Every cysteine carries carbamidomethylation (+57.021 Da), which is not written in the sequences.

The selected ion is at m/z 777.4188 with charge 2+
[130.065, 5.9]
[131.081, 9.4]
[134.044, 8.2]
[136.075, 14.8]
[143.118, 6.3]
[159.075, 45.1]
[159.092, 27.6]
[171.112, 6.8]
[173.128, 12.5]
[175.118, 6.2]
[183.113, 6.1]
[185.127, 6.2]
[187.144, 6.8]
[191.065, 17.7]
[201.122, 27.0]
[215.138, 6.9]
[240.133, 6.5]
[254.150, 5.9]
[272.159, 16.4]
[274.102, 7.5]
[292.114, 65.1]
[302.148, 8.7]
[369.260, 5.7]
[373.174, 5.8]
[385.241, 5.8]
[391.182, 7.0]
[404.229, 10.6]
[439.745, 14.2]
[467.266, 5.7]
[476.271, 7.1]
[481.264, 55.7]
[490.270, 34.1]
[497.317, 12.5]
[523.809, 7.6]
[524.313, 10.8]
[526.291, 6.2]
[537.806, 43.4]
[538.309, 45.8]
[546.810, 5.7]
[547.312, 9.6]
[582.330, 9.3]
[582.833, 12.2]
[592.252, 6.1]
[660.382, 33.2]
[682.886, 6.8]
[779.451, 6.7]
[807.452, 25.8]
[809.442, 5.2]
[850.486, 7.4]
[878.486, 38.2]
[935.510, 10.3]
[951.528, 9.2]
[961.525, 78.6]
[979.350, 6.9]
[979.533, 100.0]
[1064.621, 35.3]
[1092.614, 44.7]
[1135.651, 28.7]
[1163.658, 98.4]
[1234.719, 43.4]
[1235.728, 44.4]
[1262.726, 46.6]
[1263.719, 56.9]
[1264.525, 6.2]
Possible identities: {"RVIQYFATIAVTGD": 0.99}
Mass error: -1.2 ppm | Bonds covered: 11 of 13 | Neutral mass: 1552.823 Da
Interpreted peaks:
[130.065, 5.9] ?
[131.081, 9.4] int TG-CO
[134.044, 8.2] y1
[136.075, 14.8] Imm-Y
[143.118, 6.3] int AV-CO
[159.075, 45.1] int TG
[159.092, 27.6] ?
[171.112, 6.8] int AV
[173.128, 12.5] int VT-CO
[175.118, 6.2] ?
[183.113, 6.1] int VT-H2O
[185.127, 6.2] int IA
[187.144, 6.8] int TI-CO
[191.065, 17.7] y2
[201.122, 27.0] int VT
[215.138, 6.9] int TI
[240.133, 6.5] ?
[254.150, 5.9] int AVT-H2O
[272.159, 16.4] int AVT
[274.102, 7.5] y3-H2O
[292.114, 65.1] y3
[302.148, 8.7] ?
[369.260, 5.7] b3
[373.174, 5.8] y4-H2O
[385.241, 5.8] int TIAV
[391.182, 7.0] y4
[404.229, 10.6] ?
[439.745, 14.2] b7++
[467.266, 5.7] ?
[476.271, 7.1] ?
[481.264, 55.7] b8-H2O++
[490.270, 34.1] b8++
[497.317, 12.5] b4
[523.809, 7.6] ?
[524.313, 10.8] ?
[526.291, 6.2] ?
[537.806, 43.4] b9-H2O++
[538.309, 45.8] b9-H2O++ 13C
[546.810, 5.7] b9++
[547.312, 9.6] ?
[582.330, 9.3] b10++
[582.833, 12.2] b10++ 13C
[592.252, 6.1] ?
[660.382, 33.2] b5
[682.886, 6.8] ?
[779.451, 6.7] a6
[807.452, 25.8] b6
[809.442, 5.2] ?
[850.486, 7.4] a7
[878.486, 38.2] b7
[935.510, 10.3] ?
[951.528, 9.2] ?
[961.525, 78.6] b8-H2O
[979.350, 6.9] ?
[979.533, 100.0] b8
[1064.621, 35.3] a9
[1092.614, 44.7] b9
[1135.651, 28.7] a10
[1163.658, 98.4] b10
[1234.719, 43.4] a11
[1235.728, 44.4] a11 13C
[1262.726, 46.6] b11
[1263.719, 56.9] b11 13C
[1264.525, 6.2] ?

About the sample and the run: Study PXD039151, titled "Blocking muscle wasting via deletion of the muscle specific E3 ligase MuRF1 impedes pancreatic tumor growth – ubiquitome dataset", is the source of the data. The biological source of the sample is Mus musculus. Tibialis anterior muscles pooled per group (3-6 mice), proteins extracted and trypsin digested, diGly (K-ε-GG) peptides enriched with the PTMScan Ubiquitin Remnant Motif kit, LC-MS/MS on Orbitrap Fusion Lumos. Recorded for this sample: material: tibialis anterior muscle (pooled); extract: diGly (K-ε-GG) ubiquitin remnant peptide enrichment. Digestion of the proteins employed trypsin. Instrument: Orbitrap Fusion Lumos, HCD.